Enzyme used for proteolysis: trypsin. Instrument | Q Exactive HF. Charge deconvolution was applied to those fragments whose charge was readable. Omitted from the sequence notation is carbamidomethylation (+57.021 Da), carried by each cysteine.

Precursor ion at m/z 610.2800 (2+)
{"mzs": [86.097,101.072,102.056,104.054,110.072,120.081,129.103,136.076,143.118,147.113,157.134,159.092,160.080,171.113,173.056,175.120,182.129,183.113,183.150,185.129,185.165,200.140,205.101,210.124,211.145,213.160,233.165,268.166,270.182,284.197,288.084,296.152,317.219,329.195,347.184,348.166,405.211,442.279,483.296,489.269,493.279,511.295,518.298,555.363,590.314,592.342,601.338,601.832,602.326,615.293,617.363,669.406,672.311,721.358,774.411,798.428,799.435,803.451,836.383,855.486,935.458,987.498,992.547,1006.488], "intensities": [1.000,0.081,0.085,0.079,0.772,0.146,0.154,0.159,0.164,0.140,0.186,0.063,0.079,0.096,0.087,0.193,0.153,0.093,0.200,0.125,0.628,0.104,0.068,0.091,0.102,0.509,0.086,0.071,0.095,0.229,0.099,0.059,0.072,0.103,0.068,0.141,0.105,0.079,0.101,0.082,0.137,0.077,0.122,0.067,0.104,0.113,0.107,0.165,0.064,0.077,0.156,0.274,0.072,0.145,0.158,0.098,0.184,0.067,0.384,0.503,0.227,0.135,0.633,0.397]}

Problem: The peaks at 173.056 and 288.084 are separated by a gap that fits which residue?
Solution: The gap comes to 115.028. The residue that fits is aspartate (D), residue mass 115.027.

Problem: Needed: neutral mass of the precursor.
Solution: It is 1218.545 Da, since (m/z − 1.00728) × 2 gives that value.

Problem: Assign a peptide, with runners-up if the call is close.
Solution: DGDEWVINGSK
Match probability: 90%

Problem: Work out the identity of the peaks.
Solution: [(86.097, "immonium L/I"), (102.056, "immonium E"), (129.103, "y1-H2O"), (147.113, "y1"), (159.092, "immonium W"), (173.056, "b2"), (288.084, "b3"), (405.211, "y4"), (518.298, "y5"), (617.363, "y6"), (803.451, "y7")]

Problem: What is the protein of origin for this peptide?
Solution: Acyl-CoA dehydrogenase (mmgC11, A0ABY3Z5Q7), residues 146 to 156.

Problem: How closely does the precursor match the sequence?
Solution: That is an error of -5.1 ppm, since the calculated m/z is 610.2831.